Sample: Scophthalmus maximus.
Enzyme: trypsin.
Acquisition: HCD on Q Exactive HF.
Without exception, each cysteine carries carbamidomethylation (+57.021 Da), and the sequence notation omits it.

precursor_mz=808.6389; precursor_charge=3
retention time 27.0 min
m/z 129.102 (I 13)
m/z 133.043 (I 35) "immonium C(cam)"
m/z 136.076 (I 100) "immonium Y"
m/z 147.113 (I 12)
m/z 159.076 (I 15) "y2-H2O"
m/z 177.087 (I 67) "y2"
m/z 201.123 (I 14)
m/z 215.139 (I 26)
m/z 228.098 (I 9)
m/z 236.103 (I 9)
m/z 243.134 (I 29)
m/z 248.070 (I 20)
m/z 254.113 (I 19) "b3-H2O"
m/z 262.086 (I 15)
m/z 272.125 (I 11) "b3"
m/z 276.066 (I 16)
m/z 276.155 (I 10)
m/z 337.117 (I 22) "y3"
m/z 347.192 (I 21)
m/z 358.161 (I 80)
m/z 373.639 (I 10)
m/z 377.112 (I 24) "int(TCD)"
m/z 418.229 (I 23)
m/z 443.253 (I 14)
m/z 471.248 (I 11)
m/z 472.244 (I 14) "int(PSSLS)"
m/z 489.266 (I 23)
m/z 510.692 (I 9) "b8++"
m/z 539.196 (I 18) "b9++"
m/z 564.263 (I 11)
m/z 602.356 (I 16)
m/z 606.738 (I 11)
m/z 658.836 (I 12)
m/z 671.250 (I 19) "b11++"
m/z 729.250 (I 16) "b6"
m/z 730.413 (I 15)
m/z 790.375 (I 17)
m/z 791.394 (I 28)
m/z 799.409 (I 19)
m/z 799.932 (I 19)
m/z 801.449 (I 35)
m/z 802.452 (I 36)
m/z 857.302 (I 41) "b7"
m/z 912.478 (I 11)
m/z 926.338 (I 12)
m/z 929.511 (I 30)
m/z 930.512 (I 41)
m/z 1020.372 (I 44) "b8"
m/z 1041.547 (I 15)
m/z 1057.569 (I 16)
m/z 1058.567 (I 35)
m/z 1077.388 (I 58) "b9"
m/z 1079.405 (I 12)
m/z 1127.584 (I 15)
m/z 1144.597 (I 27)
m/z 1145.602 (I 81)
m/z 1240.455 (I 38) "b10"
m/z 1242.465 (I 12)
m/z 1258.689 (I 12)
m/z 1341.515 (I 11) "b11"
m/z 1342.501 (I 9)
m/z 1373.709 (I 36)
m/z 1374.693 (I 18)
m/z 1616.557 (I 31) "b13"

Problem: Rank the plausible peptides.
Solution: DGVHCCQYGYTCDPSSLSCTG, probability 0.99

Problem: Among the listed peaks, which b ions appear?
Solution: b3, b6, b7, b8, b9, b10, b11 and b13.

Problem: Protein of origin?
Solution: Granulins domain-containing protein (LOC118292178, A0A8D3APB7), residues 260 to 280.

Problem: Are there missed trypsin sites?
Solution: No missed sites.